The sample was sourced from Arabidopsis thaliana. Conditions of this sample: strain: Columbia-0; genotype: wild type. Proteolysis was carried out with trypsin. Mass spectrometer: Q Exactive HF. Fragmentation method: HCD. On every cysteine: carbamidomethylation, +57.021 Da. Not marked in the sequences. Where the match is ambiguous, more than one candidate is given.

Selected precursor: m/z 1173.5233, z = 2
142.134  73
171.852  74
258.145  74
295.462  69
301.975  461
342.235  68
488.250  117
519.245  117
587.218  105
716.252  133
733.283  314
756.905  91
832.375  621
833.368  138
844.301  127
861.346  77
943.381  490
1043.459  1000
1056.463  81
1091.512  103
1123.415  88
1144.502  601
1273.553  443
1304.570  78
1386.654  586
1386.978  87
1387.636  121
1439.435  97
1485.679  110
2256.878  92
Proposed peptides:
1. QVNM(+15.99)DEQVIETPNPSEEDQK	probable, 90%
Chemical formula: C95H152N26O41S; Monoisotopic mass: 2345.0329 Da; Precursor mass error: -0.4 ppm; Share of listed intensity explained: 74%; Bonds covered: 8 of 19; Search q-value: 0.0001; Order taken from the database: Q1-E6, P12-N13, P14-E16, E17-K20
Interpreted peaks:
ion	m/z
y2-NH3	258.15
y4	519.25
b5-NH3	587.22
b6-NH3	716.25
b6	733.28
y7	832.38
b7-NH3	844.30
b7	861.35
b8-NH3	943.38
y9	1043.46
b9-NH3	1056.46
y10	1144.50
y11	1273.55
y12	1386.65
y13	1485.68